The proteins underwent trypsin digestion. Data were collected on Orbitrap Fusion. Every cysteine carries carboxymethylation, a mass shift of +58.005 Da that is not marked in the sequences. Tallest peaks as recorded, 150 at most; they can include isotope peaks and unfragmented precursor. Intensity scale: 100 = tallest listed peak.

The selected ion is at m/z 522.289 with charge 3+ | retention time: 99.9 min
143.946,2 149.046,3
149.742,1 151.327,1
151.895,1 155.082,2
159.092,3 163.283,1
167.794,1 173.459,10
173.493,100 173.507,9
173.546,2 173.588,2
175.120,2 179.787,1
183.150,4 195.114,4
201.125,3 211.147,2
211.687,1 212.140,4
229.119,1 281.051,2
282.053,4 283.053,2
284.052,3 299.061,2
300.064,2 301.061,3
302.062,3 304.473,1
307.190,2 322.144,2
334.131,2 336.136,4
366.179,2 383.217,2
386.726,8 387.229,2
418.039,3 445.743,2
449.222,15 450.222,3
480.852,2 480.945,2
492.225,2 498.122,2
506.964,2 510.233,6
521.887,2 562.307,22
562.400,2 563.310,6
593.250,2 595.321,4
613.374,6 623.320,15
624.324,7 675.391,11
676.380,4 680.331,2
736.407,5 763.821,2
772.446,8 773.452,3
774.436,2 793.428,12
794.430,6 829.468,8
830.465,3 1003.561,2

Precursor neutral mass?
A neutral mass of 1563.845 Da follows from (m/z − 1.00728) × 3.

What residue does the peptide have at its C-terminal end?
Arginine, written R.

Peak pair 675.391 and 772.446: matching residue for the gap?
The spacing comes out at 97.055. That corresponds to proline (P), residue mass 97.053.

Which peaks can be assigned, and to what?
175.120 y1, 201.125 a2, 229.119 b2, 336.136 y2, 366.179 b3, 386.726 y6^2, 387.229 y6^2 iso1, 445.743 b9^2, 449.222 y3, 450.222 y3 iso1, 492.225 b5-18, 510.233 b5, 562.307 y4, 563.310 y4 iso1, 595.321 a6, 623.320 b6, 624.324 b6 iso1, 675.391 y5, 736.407 b7, 772.446 y6, 773.452 y6 iso1, 793.428 b8, 794.430 b8 iso1, 829.468 y7, 830.465 y7 iso1, 1003.561 b10

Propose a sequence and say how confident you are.
DIHSGLIGPLLICR (99%)

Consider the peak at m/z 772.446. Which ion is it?
That's y6 at m/z 772.446, in other words the last 6 residues (PLLICR), charge 1+.

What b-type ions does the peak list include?
b2, b3, b5, b6, b7, b8, b9 and b10.

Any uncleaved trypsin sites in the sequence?
Missed sites: 0.